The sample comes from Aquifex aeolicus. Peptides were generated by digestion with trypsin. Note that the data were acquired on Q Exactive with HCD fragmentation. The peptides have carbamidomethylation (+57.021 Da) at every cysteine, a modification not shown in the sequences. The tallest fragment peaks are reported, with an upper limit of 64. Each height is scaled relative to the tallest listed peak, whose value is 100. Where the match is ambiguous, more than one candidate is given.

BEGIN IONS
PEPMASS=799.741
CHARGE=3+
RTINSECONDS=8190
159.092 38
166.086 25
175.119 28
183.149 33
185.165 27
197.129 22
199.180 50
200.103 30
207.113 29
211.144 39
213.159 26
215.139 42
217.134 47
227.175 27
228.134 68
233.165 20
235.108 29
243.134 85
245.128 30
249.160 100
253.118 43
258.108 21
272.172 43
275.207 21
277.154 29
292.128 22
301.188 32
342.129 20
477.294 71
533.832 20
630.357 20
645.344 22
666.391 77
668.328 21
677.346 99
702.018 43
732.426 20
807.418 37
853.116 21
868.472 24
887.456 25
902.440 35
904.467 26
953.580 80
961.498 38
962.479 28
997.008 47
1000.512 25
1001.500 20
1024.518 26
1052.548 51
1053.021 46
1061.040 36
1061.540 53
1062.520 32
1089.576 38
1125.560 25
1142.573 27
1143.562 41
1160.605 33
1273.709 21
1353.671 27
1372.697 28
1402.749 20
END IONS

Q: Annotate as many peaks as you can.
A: y2 at 275.207, y6 at 732.426, y9 at 1089.576, y10 at 1160.605, y11 at 1273.709, y12 at 1402.749, y16(2+) at 961.498, y17(2+) at 997.008, y18(2+) at 1061.040, y19(2+) at 1142.573, b2 at 277.154, b18-H2O(2+) at 1053.021, a2 at 249.160, y18(2+) isotope at 1061.540

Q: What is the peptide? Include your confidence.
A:
  LYQADEFKELAEEVENTIKK: almost certain

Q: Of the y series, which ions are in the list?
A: y2, y6, y9, y10, y11, y12, y16, y17, y18 and y19.